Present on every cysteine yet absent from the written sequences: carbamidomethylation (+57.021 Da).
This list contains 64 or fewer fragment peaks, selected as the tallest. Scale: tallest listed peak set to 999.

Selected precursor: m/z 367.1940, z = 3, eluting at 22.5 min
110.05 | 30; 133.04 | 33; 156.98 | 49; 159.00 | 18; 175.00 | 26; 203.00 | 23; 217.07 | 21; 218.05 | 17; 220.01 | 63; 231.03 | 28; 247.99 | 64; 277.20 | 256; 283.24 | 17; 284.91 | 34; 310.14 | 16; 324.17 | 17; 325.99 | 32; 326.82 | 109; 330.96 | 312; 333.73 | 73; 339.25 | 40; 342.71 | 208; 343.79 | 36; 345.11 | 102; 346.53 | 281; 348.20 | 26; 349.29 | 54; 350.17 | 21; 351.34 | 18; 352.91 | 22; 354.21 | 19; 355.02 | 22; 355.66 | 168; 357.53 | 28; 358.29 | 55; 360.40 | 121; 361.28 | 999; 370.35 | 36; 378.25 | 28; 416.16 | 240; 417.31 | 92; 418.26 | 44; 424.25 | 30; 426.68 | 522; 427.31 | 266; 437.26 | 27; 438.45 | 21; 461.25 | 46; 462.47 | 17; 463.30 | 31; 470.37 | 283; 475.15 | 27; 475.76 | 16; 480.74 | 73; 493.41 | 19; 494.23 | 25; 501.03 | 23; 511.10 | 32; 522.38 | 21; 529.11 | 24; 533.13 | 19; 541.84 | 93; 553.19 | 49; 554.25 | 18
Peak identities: y1 175.00, y3 345.11, y4 416.16, y5 553.19, y5++ 277.20, y6++ 326.82, y8++ 426.68, y9++ 470.37, b2 247.99, b6++ 342.71, y1-H2O 156.98, a2 220.01, precursor-H2O+++ 361.28, imm H 110.05, y4 isotope 417.31, y5 isotope 554.25
Match: CSLSVHAGIR
Posterior probability: 99%
Modified residues: only the fixed ones
Molecular formula: C45H78N16O14S
Theoretical neutral mass: 1098.5604 Da
Intensity explained: 56%
Cleavages seen: 7 of 9
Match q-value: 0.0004
Residues whose order the peaks leave open: L3-S4, G8-I9

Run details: Sample conditions: run type: standard; material: synthetic tryptic peptide pool. Tandem mass spectra were obtained on Orbitrap Fusion ETD by means of CID fragmentation. Fragment masses are of low resolution, good to about 0.5 m/z. Material: synthetic peptides.